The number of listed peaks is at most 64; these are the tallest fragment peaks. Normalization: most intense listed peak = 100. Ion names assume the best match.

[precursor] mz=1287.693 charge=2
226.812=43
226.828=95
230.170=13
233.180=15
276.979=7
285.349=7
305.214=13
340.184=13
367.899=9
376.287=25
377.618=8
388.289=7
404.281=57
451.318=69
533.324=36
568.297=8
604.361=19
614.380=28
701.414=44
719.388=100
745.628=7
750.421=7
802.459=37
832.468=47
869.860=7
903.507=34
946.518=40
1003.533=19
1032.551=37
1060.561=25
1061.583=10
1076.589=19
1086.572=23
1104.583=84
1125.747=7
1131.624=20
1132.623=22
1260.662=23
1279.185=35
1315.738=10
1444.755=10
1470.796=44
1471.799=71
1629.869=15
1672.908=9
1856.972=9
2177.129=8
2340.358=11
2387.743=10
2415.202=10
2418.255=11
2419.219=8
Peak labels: 451.318 = y1; 614.380 = y2; 701.414 = y3; 802.459 = y4; 903.507 = y5; 1032.551 = y6; 1131.624 = y7; 1260.662 = y8; 1470.796 = y10; 404.281 = b1; 533.324 = b2; 604.361 = b3; 719.388 = b4; 832.468 = b5; 946.518 = b6; 1003.533 = b7; 1104.583 = b8; 1086.572 = b8-H2O; 376.287 = a1; 1076.589 = a8; 1279.185 = parent-NH3(2+); 340.184 = internal PIE; 568.297 = internal PIEVE; 305.214 = intact tag; 1132.623 = y7+i; 1471.799 = y10+i
Peptide: [+304.2071]-VEADLNGTPIEVETTSYK[+304.2071] (very high, 99%)
Modifications: a TMTpro tag on the N-terminus and a TMTpro tag on K18 | Formula: C101[13C]14H186N22[15N]4O39 | Monoisotopic mass: 2573.3722 Da | Explained intensity: 72% | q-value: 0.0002 | Source protein: Major outer membrane protein (Bd0427, Q6MQN4) | Residues: 216-233 | Species: Bdellovibrio bacteriovorus | Order not shown by the fragments: P9-I10

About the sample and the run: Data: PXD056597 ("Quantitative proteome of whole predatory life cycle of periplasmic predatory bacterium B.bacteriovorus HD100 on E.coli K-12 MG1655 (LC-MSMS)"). Source organism: Bdellovibrio bacteriovorus HD100. Experimental condition: strain: HD100 and K-12 MG1655; material: cell pellet; genotype: wild type; medium: Ca/HEPES buffer. The peptides come from proteins digested with trypsin. Instrument for these spectra: Orbitrap Fusion Lumos.